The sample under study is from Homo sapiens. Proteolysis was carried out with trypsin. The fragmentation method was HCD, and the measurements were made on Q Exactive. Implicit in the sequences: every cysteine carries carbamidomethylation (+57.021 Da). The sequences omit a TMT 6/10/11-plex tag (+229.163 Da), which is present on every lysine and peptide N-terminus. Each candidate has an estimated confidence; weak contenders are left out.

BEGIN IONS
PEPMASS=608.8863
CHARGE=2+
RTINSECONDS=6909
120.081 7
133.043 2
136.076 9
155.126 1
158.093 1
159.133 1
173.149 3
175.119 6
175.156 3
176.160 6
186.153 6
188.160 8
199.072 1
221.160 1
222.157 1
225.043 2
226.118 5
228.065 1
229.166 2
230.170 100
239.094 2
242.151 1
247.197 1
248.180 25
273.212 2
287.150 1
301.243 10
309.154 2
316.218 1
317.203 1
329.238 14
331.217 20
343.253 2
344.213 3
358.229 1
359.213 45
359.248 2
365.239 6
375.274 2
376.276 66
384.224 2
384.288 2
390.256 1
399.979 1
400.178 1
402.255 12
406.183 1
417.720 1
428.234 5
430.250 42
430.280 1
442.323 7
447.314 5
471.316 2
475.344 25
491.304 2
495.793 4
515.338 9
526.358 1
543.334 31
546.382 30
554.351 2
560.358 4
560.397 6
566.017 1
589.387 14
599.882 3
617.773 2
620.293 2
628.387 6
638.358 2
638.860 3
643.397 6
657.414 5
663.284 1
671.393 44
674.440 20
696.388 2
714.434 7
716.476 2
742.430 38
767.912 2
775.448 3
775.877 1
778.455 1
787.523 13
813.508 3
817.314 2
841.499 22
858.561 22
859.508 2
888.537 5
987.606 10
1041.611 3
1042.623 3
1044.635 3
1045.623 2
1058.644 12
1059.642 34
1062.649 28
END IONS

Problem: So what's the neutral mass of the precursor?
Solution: Computed: 1215.758 Da. Method: (m/z − 1.00728) × 2.

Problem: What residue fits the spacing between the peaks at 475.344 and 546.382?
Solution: Taking the difference yields 71.038, in agreement with alanine (A), residue mass 71.037.

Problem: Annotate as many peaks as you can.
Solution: 376.276 y1+; 475.344 y2+; 546.382 y3+; 674.440 y4+; 787.523 y5+; 858.561 y6+; 359.213 b1+; 430.250 b2+; 543.334 b3+; 671.393 b4+; 742.430 b5+; 841.499 b6+; 359.248 y1-NH3+; 657.414 y4-NH3+; 331.217 a1+; 402.255 a2+; 515.338 a3+; 643.397 a4+; 714.434 a5+; 813.508 a6+; 599.882 prec-H2O++; 242.151 IQ internal; 384.224 AIQA internal; 230.170 cleaved tag

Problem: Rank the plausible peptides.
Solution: EAIQAVK, 90%; or EALQAVK, 5%
These differ only by I and L, which have the same mass.

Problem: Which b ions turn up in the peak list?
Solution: b1, b2, b3, b4, b5 and b6.

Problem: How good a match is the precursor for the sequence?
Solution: The theoretical value, m/z 608.8869, yields a relative error of -1.0 ppm.

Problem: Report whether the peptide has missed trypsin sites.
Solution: Missed cleavages: none.